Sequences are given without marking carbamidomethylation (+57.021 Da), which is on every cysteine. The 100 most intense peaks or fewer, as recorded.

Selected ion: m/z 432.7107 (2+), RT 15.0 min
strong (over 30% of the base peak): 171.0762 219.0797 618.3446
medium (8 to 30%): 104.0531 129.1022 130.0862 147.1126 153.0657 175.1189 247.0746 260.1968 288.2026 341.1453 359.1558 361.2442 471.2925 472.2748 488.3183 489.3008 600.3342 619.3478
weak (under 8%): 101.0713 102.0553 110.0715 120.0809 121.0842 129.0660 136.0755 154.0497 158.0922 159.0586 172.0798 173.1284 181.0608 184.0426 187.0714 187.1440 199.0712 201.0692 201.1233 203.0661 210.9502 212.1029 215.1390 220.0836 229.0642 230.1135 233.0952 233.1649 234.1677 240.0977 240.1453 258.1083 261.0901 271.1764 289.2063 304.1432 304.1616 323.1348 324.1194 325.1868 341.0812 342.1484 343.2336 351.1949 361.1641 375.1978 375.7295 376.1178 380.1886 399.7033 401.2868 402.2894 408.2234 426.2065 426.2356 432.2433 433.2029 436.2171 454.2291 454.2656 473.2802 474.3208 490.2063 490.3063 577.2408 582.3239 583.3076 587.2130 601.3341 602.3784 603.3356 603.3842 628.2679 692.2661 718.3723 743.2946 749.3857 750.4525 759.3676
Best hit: N(deam)MEQTIK
P(correct): 99%
Calculated mass: 863.4059 Da | Precursor mass error: +1.1 ppm | Explained intensity: 60% | Bond coverage: 6 of 6 | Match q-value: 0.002 | Observed mass: 863.407 Da | Order not fixed by the main ion series: none
Interpreted peaks: 219.0797 a2; 618.3446 y5; 147.1126 y1; 600.3342 y5-H2O; 129.1022 y1-H2O; 341.1453 int. EQT-H2O; 361.2442 y3; 619.3478 y5 iso1; 130.0862 y1-NH3; 489.3008 y4; 260.1968 y2; 104.0531 M immonium; 472.2748 y4-NH3; 359.1558 int. EQT; 247.0746 b2; 471.2925 y4-H2O; 258.1083 int. EQ; 240.0977 int. EQ-H2O; 229.0642 b2-H2O; 187.1440 int. TI-CO; 601.3341 y5-H2O iso1; 102.0553 E immonium; 749.3857 y6; 220.0836 a2 iso1; 212.1029 int. QT-H2O; 375.1978 y6++; 101.0713 Q immonium; 343.2336 y3-H2O; 261.0901 int. ME; 490.3063 y4 iso1; 230.1135 int. QT; 376.1178 b3; 587.2130 b5-H2O; 342.1484 int. EQT-H2O iso1; 215.1390 int. TI; 473.2802 y4-NH3 iso1; 233.0952 int. ME-CO

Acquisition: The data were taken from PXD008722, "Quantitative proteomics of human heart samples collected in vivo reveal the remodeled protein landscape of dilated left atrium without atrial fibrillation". Taxon: Homo sapiens. Recorded for this sample: material: right atrium biopsy; clinical group: mitral valve regurgitation; fraction: 6. The protease used was trypsin. Setup: Q Exactive, HCD.